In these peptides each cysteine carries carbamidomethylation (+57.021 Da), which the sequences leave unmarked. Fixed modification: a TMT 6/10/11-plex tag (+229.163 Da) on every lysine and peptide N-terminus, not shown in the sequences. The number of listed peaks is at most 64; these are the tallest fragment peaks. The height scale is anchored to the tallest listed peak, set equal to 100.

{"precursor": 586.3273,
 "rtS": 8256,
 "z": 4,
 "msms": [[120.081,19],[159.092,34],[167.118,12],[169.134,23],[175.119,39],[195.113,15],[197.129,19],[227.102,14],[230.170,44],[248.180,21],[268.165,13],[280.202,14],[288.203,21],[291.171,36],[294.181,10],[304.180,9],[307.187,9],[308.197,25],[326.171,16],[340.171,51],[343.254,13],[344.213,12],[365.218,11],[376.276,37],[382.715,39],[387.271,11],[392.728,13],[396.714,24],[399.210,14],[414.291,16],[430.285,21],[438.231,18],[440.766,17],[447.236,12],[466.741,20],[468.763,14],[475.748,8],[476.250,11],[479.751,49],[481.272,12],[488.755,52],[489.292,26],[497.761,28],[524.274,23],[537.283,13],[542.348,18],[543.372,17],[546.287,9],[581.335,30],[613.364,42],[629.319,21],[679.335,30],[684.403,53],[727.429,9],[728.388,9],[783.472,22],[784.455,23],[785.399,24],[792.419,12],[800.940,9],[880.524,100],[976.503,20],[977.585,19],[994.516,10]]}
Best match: NHM[Oxidation]DITTPPLPPVAPEVLR - 0.90
Formula: C102[13C]4H173N26[15N]O30S | Calculated mass: 2341.2667 Da | Bond coverage: 10 of 18 | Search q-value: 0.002 | Protein match: Constitutive coactivator of PPAR-gamma-like protein 1 (FAM120A, Q9NZB2) | Order not fixed by the main ion series: M3-L10, P15-E16
Peak labels: 175.119 = y1 | 230.170 = tag ion | 268.165 = internal-PVA | 288.203 = y2 | 294.181 = internal-PPV | 307.187 = y5^2 | 308.197 = internal-PPL | 326.171 = internal-PEV | 344.213 = b1 | 365.218 = internal-PPVA | 387.271 = y3 | 440.766 = y8^2 | 481.272 = b2 | 489.292 = y9^2 | 613.364 = y5 | 679.335 = b4-CH4SO | 684.403 = y6 | 783.472 = y7 | 792.419 = b5-CH4SO | 880.524 = y8 | 977.585 = y9 | 994.516 = b7-CH4SO
Looks chimeric with: LAQANGWGVMVSHR (3+, m/z 585.65): 399.210 = y3 | 414.291 = b2 | 542.348 = b3 | 629.319 = y5 | 727.429 = b5 | 728.388 = y6 | 784.455 = b6

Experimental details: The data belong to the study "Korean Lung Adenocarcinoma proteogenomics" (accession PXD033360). organism=Homo sapiens. Recorded for this sample: material: lung tissue; clinical group: never-smoker lung adenocarcinoma without EGFR or ALK alteration; extract: tryptic peptides, high-pH reversed-phase fraction, global proteome; fraction: 16. The peptides result from digestion with trypsin. Note that the data were acquired on Q Exactive with HCD fragmentation.